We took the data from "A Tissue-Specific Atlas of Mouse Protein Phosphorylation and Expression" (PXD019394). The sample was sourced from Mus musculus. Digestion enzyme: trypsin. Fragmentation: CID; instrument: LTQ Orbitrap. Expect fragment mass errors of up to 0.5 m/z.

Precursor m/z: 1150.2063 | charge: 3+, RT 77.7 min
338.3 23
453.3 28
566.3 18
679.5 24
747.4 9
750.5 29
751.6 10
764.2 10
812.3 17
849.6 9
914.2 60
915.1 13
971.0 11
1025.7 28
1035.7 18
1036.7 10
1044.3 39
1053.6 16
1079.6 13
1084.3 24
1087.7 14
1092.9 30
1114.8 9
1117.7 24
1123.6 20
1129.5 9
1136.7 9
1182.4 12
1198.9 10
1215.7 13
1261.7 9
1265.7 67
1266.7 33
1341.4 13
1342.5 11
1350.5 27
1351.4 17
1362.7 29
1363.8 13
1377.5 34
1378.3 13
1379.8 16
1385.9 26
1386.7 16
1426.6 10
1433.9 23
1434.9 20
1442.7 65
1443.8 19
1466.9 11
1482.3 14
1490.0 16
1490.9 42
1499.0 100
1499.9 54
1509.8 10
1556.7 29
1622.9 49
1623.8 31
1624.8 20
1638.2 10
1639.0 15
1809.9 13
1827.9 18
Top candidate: HILANFNNYQFFIGENM[+15.9949]NPDGM[+15.9949]VALLDYR
Estimated probability: 99%
Modifications: oxidation on M17 and oxidation on M22
Calculated monoisotopic mass: 3447.6016 Da
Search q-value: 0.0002
Organism: Mus musculus
Measured neutral mass: 3447.597 Da
Order not fixed by the main ion series: H1-F6, N7-Y9, G14-N16, P19-D20, G21-M22
Ions assigned: y2 = 338.3 | y3 = 453.3 | y4 = 566.3 | y5 = 679.5 | y6 = 750.5 | y6 13C = 751.6 | y13^2+ = 764.2 | y7 = 849.6 | y16^2+ = 914.2 | y18^2+ = 1044.3 | y9 = 1053.6 | b9 = 1087.7 | b18^2+ = 1092.9 | y19^2+ = 1117.7 | b20^2+ = 1198.9 | b10 = 1215.7 | y11 = 1265.7 | y11 13C = 1266.7 | b23-H2O^2+ = 1341.4 | b23^2+ = 1350.5 | b11 = 1362.7 | b11 13C = 1363.8 | y23^2+ = 1377.5 | y12 = 1379.8 | b24^2+ = 1385.9 | b26-H2O^2+ = 1490.0 | b26^2+ = 1499.0 | b12 = 1509.8 | b27^2+ = 1556.7 | b13 = 1622.9 | b13 13C = 1623.8 | b28^2+ = 1638.2 | y16-NH3 = 1809.9